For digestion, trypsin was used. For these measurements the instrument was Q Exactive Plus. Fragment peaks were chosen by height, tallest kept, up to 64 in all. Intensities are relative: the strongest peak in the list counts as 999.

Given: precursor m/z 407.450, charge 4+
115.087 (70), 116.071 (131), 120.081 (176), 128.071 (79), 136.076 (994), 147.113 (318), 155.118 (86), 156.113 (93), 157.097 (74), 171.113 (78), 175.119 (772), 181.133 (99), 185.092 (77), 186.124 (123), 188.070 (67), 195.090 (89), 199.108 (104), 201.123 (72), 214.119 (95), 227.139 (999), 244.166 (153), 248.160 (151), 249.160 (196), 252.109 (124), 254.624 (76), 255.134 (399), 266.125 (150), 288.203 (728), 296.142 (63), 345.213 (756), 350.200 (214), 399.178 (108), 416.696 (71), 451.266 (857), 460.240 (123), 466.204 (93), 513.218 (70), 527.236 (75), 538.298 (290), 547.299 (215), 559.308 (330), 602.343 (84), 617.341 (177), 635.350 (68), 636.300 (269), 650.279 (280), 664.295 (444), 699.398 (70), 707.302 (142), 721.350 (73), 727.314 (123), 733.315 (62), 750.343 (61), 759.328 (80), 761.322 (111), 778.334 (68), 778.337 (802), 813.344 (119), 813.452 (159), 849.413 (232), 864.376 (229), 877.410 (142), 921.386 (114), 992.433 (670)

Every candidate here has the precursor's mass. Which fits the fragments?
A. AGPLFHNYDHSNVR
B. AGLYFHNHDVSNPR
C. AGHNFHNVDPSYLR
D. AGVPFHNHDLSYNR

Answer: C
Matched b and y fragment ions: 1 for A, 1 for B, 11 for C and 1 for D.

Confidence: 0.99
Peak labels:
175.119 → y1
288.203 → y2
451.266 → y3
538.298 → y4
635.350 → y5
266.125 → b3
527.236 → b5
664.295 → b6
778.337 → b7
877.410 → b8
992.433 → b9
617.341 → y5-H2O
636.300 → a6
750.343 → a7
849.413 → a8
157.097 → int PS-CO
185.092 → int PS
186.124 → int NV-CO
214.119 → int NV
252.109 → int HN
399.178 → int HNF
466.204 → int HNVD
513.218 → int NFHN
120.081 → Imm-F
136.076 → Imm-Y